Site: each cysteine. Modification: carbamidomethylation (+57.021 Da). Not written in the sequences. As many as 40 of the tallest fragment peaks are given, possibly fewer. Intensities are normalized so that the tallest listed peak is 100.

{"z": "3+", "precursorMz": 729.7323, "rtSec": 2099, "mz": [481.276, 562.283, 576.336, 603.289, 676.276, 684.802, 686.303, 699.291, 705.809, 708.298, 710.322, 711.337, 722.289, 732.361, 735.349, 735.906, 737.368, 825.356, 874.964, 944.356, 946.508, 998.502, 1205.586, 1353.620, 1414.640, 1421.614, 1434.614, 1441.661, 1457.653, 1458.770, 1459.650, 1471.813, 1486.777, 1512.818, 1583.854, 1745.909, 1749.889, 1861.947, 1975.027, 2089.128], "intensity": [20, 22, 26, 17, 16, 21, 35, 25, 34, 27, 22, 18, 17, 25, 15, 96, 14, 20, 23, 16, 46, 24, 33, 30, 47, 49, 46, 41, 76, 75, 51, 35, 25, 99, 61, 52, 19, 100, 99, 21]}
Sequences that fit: {"VLIDYAGPNVAKPMHVGHLR": "90%"}
Modifications: none
Theoretical neutral mass: 2186.1783 Da
Mass error: -1.5 ppm
Backbone bonds with an ion: 5 of 19
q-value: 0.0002
Organism: Caulobacter vibrioides
Order taken from the database: V1-L2, D4-Y5, G7-K12, P13-R20
Explained peaks: 1861.947 = y17+ | 1975.027 = y18+ | 1512.818 = y14+ | 1583.854 = y15+ | 1745.909 = b17-NH3+ | 946.508 = y8+

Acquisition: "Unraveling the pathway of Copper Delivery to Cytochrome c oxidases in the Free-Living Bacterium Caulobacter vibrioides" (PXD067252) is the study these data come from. Derived from Caulobacter vibrioides NA1000. Conditions of this sample: strain: NA1000; material: whole cells. The proteins underwent trypsin digestion. Acquisition instrument: timsTOF Pro.